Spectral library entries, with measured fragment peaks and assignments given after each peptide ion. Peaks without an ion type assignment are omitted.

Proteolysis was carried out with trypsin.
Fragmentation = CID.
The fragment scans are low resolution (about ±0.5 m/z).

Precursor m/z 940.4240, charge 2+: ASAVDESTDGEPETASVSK
* 420.1: 8.9 y4
* 818.2: 100.0 y8
* 819.1: 42.7 y8 M+1
* 858.1: 6.4 b9-H2O
* 876.0: 23.8 b9
* 876.8: 13.0 b9 M+1
* 905.2: 19.8 y18++ or a10
* 1004.1: 21.6 y10
* 1005.2: 10.1 y10 M+1
* 1062.1: 31.7 b11
* 1063.1: 16.1 b11 M+1
* 1119.2: 14.2 y11
* 1120.1: 6.4 y11 M+1
* 1288.1: 6.1 b13
* 1307.2: 9.2 y13
* 1308.1: 9.2 y13 M+1
* 1551.3: 12.3 y15
* 1552.2: 8.1 y15 M+1
Match probability: 0.99

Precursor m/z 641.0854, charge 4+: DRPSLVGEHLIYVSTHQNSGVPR
* 272.1: 15.4 y2 or b2
* 447.7: 16.7 y8++
* 496.2: 86.4 b9++
* 541.6: 12.9 y10++
* 552.8: 89.5 b10++
* 570.1: 33.6 y15+++
* 591.2: 32.8 y11++
* 609.3: 65.8 b11++
* 629.2: 40.2 y6
* 630.0: 15.7 y6 M+1
* 672.8: 82.3 y12++
* 683.1: 15.8 b18+++
* 691.1: 19.9 b12++
* 729.3: 100.0 y13++
* 740.2: 17.8 b13++ or y7-NH3
* 757.1: 21.1 y7
* 758.0: 13.1 y7 M+1
* 785.9: 51.2 y14++
* 854.2: 27.7 b8 or y15++
Match probability: 0.99